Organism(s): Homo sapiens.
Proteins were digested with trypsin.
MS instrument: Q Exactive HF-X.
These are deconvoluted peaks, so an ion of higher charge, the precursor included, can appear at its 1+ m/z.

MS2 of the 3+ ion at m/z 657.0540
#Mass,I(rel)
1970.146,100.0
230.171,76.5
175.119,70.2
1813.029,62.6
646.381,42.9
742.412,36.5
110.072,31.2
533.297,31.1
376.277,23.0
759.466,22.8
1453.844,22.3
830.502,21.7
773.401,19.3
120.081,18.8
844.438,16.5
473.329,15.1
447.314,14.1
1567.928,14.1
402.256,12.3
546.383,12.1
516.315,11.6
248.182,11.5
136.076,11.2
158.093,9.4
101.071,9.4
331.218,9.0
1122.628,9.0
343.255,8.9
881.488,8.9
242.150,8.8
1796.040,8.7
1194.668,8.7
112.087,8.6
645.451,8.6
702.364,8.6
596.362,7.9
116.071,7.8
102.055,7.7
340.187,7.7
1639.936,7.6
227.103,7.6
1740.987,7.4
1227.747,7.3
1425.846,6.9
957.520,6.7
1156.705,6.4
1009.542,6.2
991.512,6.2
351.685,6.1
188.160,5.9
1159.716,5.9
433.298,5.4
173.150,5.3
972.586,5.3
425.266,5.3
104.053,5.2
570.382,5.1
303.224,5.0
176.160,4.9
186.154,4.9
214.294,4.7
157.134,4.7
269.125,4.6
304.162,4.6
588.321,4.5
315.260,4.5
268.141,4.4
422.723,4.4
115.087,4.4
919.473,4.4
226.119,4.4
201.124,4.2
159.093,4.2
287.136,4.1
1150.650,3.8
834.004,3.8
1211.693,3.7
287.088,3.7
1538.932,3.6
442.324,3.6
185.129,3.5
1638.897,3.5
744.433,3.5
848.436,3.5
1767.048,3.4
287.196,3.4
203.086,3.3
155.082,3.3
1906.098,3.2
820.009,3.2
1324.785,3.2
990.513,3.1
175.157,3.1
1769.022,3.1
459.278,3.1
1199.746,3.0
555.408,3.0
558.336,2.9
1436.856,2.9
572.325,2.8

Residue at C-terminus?
Arginine (R)

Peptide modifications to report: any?
Yes. Reportable: a TMT 6/10/11-plex tag on the N-terminus.

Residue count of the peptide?
Its length is 15 residues.

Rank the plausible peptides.
1) [TMT6plex]-TAMLLALQRPELVER: 0.99

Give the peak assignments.
175.119 = y1; 304.162 = y2; 516.315 = y4; 742.412 = y6; 1436.856 = y12; 331.218 = b1; 402.256 = b2; 533.297 = b3; 646.381 = b4; 759.466 = b5; 830.502 = b6; 1227.747 = b9; 1453.844 = b11; 158.093 = y1-NH3; 287.136 = y2-NH3; 881.488 = y7-NH3; 1009.542 = y8-NH3; 1122.628 = y9-NH3; 303.224 = a1; 1199.746 = a9; 1425.846 = a11; 340.187 = int. PEL; 101.071 = imm(Q); 102.055 = imm(E); 104.053 = imm(M); 112.087 = imm(R-NH3); 230.171 = intact tag

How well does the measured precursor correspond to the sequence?
A theoretical m/z of 657.0537 puts the error at +0.4 ppm.

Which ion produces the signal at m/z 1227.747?
It is b9 at m/z 1227.747: the first 9 residues (TAMLLALQR), charge 1+.

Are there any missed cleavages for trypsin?
Missed cleavages: none.